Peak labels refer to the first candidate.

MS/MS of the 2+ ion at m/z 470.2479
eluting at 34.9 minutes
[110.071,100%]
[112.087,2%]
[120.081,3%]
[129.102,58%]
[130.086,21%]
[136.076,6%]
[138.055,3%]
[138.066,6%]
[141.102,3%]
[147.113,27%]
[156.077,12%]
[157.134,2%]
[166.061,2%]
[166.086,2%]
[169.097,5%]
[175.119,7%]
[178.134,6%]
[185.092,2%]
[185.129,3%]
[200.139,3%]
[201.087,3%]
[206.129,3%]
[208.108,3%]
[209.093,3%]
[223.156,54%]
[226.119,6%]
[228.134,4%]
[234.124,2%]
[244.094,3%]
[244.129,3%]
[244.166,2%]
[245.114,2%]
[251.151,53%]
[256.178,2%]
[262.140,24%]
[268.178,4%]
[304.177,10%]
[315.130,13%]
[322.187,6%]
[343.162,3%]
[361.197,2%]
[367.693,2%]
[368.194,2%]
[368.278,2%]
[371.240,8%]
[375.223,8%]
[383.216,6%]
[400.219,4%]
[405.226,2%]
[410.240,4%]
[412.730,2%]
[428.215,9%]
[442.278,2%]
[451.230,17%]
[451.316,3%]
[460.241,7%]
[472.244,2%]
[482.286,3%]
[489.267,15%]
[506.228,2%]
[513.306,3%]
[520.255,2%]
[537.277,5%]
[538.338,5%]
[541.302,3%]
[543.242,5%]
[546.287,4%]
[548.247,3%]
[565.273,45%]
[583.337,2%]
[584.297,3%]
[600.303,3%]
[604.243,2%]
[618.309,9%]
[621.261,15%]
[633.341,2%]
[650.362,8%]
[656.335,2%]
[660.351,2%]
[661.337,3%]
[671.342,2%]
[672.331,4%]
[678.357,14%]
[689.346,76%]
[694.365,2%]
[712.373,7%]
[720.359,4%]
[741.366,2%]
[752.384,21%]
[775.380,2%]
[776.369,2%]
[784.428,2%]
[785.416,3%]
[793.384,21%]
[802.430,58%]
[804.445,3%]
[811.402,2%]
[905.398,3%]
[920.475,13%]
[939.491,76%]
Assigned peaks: 147.113 [y1] | 262.140 [y2] | 375.223 [y3] | 489.267 [y4] | 618.309 [y5] | 689.346 [y6] | 802.430 [y7] | 251.151 [b2] | 322.187 [b3] | 451.230 [b4] | 226.119 [b4 2+] | 565.273 [b5] | 678.357 [b6] | 793.384 [b7] | 129.102 [y1-H2O] | 130.086 [y1-NH3] | 244.129 [y2-H2O] | 245.114 [y2-NH3] | 472.244 [y4-NH3] | 600.303 [y5-H2O] | 671.342 [y6-H2O] | 304.177 [b3-H2O] | 548.247 [b5-NH3] | 660.351 [b6-H2O] | 775.380 [b7-H2O] | 223.156 [a2] | 537.277 [a5] | 650.362 [a6] | 939.491 [p] | 157.134 [int LA-CO] | 185.129 [int LA] | 200.139 [int NL-CO] | 201.087 [int AE] | 228.134 [int NL] | 244.094 [int EN] | 315.130 [int AEN] | 343.162 [int NLD] | 428.215 [int LAEN] | 110.071 [imm. H]
Peptide call: HLAENLDK (confidence 0.99)
Mods: none
Monoisotopic mass: 938.4821 Da
Error: -1.0 ppm
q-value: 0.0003
Measured neutral mass: 938.481 Da

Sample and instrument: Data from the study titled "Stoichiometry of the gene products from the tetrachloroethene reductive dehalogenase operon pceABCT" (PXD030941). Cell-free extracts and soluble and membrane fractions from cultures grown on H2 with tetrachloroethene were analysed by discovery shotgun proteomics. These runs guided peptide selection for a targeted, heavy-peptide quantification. Peptides were produced with trypsin as the protease. Instrument used: Orbitrap Exploris 480.